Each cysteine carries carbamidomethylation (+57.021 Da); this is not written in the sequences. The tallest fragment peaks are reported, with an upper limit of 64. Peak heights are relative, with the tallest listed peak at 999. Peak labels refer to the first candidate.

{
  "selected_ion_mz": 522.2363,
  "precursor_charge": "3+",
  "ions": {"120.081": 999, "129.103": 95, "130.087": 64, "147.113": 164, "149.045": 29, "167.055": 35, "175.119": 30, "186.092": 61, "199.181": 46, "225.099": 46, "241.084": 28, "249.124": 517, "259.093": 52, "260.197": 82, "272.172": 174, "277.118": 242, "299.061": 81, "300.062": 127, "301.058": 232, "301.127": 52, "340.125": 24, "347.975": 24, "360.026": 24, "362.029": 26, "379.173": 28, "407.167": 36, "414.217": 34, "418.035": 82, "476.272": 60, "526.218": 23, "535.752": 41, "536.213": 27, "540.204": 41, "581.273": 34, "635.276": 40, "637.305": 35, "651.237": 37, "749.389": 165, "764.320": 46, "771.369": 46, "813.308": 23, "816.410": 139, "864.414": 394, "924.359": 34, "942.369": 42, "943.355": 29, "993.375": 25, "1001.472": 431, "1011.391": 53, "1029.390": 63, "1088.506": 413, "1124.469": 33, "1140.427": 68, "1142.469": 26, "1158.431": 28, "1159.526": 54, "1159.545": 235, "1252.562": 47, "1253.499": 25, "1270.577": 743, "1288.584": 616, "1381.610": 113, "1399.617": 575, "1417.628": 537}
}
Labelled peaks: y(1) at 147.11; y(2) at 260.20; y(4) at 476.27; y(6) at 749.39; y(7) at 864.41; y(8) at 1001.47; y(9) at 1088.51; y(10) at 1159.55; y(11) at 1288.58; y(12) at 1417.63; b(2) at 277.12; y(1)-H2O at 129.10; y(1)-NH3 at 130.09; y(9)-H2O++ at 535.75; y(11)-H2O at 1270.58; y(12)-H2O at 1399.62; b(9)-H2O++ at 536.21; a(2) at 249.12; int. SH at 225.10; int. EE-H2O at 241.08; int. EE at 259.09; int. SHD at 340.13; imm F at 120.08
Likeliest peptide: FEEASHDLCESLK
Posterior probability: 0.99
Modified residues: only the fixed ones
Calculated monoisotopic mass: 1563.6875 Da
Error: -0.3 ppm
Matched intensity: 75%
Cleavages seen: 10 of 12
Observed mass: 1563.687 Da
Residues the ladder does not order: L8-C9, E10-S11

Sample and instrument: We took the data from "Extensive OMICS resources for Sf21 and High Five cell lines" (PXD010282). Species listed for the study: Spodoptera frugiperda and Trichoplusia ni. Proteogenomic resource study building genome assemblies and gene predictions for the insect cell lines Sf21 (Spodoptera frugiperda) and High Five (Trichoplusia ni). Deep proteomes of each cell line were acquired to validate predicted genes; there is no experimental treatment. The proteins were cleaved with trypsin. The software merged each recognised isotope cluster into one peak at charge 1.